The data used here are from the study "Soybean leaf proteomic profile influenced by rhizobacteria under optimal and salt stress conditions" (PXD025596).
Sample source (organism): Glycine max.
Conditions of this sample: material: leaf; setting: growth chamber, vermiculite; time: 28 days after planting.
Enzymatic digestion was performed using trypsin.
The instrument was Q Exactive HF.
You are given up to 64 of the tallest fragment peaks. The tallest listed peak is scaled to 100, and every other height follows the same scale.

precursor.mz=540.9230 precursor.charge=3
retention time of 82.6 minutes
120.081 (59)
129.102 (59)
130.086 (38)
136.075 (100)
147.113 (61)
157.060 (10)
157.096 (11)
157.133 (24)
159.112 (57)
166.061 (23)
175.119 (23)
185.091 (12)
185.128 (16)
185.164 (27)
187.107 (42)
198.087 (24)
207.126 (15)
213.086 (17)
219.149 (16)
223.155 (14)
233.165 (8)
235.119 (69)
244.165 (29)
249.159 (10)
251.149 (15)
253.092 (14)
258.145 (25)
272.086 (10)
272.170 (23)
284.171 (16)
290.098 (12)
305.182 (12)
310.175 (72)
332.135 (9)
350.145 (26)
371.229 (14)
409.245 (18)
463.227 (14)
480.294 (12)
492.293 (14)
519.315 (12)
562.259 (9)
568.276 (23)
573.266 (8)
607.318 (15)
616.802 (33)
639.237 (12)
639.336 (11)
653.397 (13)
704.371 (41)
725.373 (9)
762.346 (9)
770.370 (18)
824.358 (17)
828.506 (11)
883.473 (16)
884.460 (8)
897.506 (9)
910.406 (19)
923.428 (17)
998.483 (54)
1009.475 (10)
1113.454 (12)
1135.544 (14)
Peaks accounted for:
136.075 immonium Y
310.175 y2+
147.113 y1+
129.102 y1-H2O+
159.112 a2+
998.483 y8+
187.107 b2+
130.086 y1-NH3+
616.802 y10++
350.145 int(DPH)
568.276 y9++
770.370 y6+
409.245 y3+
1135.544 y9+
463.227 int(PHDI)
290.098 int(SSD)
639.336 y5+
272.086 int(SSD-H2O)
Peptide matches:
- VSSDPHDIMTEVYK | 0.99
PTMs: none
Monoisotopic mass: 1619.7501 Da
Cleavages seen: 9 of 13
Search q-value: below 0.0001
From protein: Peptidase C1A papain C-terminal domain-containing protein (LOC100788988, I1NBK8)
Position in protein: 237-250
Species: Glycine max
Observed mass: 1619.747 Da